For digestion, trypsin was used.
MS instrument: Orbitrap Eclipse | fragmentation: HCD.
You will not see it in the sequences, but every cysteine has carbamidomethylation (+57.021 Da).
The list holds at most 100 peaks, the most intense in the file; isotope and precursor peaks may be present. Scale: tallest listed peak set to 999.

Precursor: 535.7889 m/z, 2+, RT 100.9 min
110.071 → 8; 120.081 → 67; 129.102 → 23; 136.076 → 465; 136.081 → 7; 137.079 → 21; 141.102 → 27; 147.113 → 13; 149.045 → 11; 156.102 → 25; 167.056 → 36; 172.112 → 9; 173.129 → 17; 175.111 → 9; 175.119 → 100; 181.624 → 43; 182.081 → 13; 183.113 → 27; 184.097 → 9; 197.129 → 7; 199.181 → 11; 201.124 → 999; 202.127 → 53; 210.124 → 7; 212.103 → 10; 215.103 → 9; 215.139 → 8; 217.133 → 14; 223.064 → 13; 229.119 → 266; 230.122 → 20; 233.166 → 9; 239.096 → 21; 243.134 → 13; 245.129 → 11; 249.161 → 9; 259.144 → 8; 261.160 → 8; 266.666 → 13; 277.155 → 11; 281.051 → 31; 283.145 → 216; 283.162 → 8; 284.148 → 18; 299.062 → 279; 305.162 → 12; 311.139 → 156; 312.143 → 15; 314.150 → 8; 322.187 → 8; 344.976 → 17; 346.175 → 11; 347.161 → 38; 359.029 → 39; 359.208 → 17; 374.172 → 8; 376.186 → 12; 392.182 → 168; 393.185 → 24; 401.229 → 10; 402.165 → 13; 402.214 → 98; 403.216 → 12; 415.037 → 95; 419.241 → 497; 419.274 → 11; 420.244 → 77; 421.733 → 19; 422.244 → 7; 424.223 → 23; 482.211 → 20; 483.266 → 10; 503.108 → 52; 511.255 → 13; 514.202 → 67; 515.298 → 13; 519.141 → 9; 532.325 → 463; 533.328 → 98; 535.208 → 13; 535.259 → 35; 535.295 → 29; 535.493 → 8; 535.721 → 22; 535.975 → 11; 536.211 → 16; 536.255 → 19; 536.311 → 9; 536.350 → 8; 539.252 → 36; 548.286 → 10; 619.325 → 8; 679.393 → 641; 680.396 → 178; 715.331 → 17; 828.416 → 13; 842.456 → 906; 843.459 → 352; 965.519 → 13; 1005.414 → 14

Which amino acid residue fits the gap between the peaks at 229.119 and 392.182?
The gap comes to 163.063. The residue that fits is tyrosine (Y), residue mass 163.063.

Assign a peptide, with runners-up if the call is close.
DIYFLPFR
Chance of being right: 0.99

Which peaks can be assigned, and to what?
120.081 (Imm-F), 136.076 (Imm-Y), 137.079 (Imm-Y isotope), 175.119 (y1), 201.124 (a2), 202.127 (a2 isotope), 217.133 (PF-CO internal), 229.119 (b2), 230.122 (b2 isotope), 233.166 (FL-CO internal), 245.129 (PF internal), 249.161 (IY-CO internal), 261.160 (FL internal), 266.666 (y4++), 277.155 (IY internal), 283.145 (YF-CO internal), 284.148 (YF-CO internal isotope), 305.162 (y2-NH3), 311.139 (YF internal), 312.143 (YF internal isotope), 322.187 (y2), 374.172 (b3-H2O), 392.182 (b3), 393.185 (b3 isotope), 401.229 (y3-H2O), 402.214 (y3-NH3), 403.216 (y3-NH3 isotope), 419.241 (y3), 420.244 (y3 isotope), 421.733 (y6++), 424.223 (IYF internal), 511.255 (a4), 515.298 (y4-NH3), 532.325 (y4), 533.328 (y4 isotope), 539.252 (b4), 679.393 (y5), 680.396 (y5 isotope), 842.456 (y6), 843.459 (y6 isotope)

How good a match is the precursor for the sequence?
Expected m/z 535.7871; deviation +3.3 ppm.

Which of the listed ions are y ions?
y1, y2, y3, y4, y5 and y6.

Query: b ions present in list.
b2, b3 and b4.

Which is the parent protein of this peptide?
von Willebrand factor A domain-containing protein 8 (Vwa8, G3HGT4), residues 264 to 271 (not unique: other genes encoding it, 1).